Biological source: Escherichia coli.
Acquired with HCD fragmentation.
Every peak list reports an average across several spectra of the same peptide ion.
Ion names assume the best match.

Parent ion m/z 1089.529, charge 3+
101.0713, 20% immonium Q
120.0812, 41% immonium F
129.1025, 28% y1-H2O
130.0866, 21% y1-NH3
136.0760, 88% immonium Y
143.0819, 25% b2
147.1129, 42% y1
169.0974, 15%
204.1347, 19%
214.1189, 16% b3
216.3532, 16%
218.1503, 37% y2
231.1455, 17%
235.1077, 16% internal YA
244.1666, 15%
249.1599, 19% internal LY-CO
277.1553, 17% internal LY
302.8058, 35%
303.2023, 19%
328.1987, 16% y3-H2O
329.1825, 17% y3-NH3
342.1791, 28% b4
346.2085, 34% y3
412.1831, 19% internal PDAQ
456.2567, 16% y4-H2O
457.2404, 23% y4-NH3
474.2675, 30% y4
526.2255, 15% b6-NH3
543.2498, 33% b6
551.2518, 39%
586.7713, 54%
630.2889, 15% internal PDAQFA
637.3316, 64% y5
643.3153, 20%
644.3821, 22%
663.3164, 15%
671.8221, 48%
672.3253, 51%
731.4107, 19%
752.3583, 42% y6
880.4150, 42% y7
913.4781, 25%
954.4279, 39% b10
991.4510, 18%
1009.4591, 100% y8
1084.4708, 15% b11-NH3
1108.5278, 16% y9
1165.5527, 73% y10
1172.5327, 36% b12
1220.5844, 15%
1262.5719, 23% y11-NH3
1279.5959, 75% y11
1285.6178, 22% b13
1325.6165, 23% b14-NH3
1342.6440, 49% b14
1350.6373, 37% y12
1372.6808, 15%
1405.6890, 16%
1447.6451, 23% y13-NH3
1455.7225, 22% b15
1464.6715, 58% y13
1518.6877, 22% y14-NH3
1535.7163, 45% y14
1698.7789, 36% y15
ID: AAAQNSPDAQFALGILYANANGVEQDYQQAK
Reliability: 99%
Modifications: none; Molecular formula: C142H216N40O49; Bonds covered: 24 of 30; Order not fixed by the main ion series: N5-S6, P7-Q10, F11-A12